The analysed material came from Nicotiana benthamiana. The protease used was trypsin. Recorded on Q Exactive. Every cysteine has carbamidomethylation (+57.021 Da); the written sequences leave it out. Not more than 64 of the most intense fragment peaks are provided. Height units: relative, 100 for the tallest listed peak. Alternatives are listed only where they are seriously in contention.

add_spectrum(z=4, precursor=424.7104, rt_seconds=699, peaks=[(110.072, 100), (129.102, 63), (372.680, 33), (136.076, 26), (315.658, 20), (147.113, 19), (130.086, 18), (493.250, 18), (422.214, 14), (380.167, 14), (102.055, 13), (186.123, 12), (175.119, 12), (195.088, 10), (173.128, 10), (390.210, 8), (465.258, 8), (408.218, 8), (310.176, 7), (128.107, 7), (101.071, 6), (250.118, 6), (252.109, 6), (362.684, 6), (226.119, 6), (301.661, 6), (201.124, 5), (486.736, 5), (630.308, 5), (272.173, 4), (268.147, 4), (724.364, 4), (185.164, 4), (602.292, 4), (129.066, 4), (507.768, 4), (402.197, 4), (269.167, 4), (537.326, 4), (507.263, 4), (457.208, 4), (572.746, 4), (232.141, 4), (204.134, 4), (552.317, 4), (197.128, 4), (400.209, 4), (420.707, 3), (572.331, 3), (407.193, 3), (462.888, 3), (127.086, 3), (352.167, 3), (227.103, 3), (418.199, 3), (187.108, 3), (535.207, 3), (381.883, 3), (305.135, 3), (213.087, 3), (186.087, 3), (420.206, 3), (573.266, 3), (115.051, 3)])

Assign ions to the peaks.
147.113: y1 | 310.176: y2 | 552.317: y4 | 724.364: y6 | 362.684: y6++ | 602.292: y10++ | 195.088: b2 | 380.167: b4 | 493.250: b5 | 630.308: b6 | 315.658: b6++ | 372.680: b7++ | 422.214: b8++ | 486.736: b9++ | 462.888: b13+++ | 129.102: y1-H2O | 130.086: y1-NH3 | 407.193: y3-NH3 | 268.147: y4-NH3++ | 418.199: y7-H2O++ | 305.135: b3-H2O | 465.258: a5 | 420.206: precursor-H2O++++ | 186.087: internal GQ | 252.109: internal HN | 101.071: Imm-Q | 102.055: Imm-E | 110.072: Imm-H | 136.076: Imm-Y

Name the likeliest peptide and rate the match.
HGQGIHNVEGDKNYK (confident)

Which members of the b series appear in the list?
b2, b4, b5, b6, b7, b8, b9 and b13.

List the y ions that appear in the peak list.
y1, y2, y4, y6 and y10.